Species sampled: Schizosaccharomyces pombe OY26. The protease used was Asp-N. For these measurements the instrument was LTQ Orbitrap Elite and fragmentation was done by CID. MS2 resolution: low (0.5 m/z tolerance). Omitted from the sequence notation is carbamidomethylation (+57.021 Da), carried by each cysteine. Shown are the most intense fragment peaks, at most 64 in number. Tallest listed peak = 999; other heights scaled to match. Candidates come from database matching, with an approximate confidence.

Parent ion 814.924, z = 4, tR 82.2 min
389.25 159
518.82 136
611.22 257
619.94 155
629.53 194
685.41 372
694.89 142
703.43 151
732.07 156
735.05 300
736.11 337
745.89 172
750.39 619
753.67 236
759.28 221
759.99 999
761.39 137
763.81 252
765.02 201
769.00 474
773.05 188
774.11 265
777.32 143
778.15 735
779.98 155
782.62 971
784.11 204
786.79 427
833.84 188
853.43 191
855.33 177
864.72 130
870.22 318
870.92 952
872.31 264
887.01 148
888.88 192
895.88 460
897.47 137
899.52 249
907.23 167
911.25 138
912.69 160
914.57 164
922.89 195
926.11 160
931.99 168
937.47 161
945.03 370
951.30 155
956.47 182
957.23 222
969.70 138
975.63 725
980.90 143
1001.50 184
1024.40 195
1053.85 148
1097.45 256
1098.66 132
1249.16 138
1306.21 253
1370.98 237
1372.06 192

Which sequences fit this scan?
DAFGTAHRAHSSMVGVDLPRVSGFLMKKEL (confidence 0.99)

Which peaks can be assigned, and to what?
y3 = 389.25, y6 = 761.39, y17(2+) = 945.03, y20(2+) = 1097.45, y20(3+) = 732.07, y23(3+) = 853.43, y26(3+) = 956.47, y28(3+) = 1024.40, b12(2+) = 619.94, b13(2+) = 685.41, b14(2+) = 735.05, b15(2+) = 763.81, b17(2+) = 870.22, b19(2+) = 975.63, b21(3+) = 736.11, b26(2+) = 1370.98, y19(2+) or b20(2+) = 1053.85